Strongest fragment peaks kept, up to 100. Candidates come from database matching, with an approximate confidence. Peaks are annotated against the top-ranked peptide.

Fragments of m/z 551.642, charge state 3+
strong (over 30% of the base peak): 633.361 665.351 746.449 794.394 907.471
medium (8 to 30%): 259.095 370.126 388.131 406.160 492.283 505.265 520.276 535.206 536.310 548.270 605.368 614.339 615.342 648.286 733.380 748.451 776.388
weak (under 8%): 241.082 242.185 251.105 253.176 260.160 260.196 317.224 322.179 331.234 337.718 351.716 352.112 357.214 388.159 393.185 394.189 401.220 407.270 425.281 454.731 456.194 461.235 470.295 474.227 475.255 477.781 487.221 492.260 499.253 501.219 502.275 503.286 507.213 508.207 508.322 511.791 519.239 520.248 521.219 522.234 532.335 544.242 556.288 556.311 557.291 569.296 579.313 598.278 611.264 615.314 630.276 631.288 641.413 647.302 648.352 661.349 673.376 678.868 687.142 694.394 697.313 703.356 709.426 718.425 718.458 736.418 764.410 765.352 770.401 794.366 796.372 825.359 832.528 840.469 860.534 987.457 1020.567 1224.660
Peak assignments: 241.082: internal-EE-H2O | 242.185: b2 | 259.095: internal-EE | 260.196: y2 | 357.214: b3 | 406.160: internal-EEF | 407.270: y3 | 492.283: a4 | 501.219: internal-LEEE | 502.275: b4-H2O | 505.265: internal-DYLL | 520.276: b4 | 535.206: internal-EEEF | 536.310: y4 | 605.368: a5 | 615.314: b10-NH3++ | 615.342: b5-H2O | 633.361: b5 | 665.351: y5 | 746.449: b6 | 776.388: y6-H2O | 794.394: y6 | 907.471: y7 | 1020.567: y8
Top hit: IKDYLLLEEEFIK (99%)
Calculated mass: 1651.9073 Da; Bonds covered: 10 of 12; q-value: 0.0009; Observed mass: 1651.904 Da

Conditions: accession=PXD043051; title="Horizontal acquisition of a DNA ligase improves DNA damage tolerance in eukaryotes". The sample was taken from Adineta vaga. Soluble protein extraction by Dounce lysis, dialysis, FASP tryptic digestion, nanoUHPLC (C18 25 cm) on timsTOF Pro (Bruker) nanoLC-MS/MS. Sample conditions: material: whole animal soluble protein extract. The sample was digested using trypsin. Which instrument? timsTOF Pro.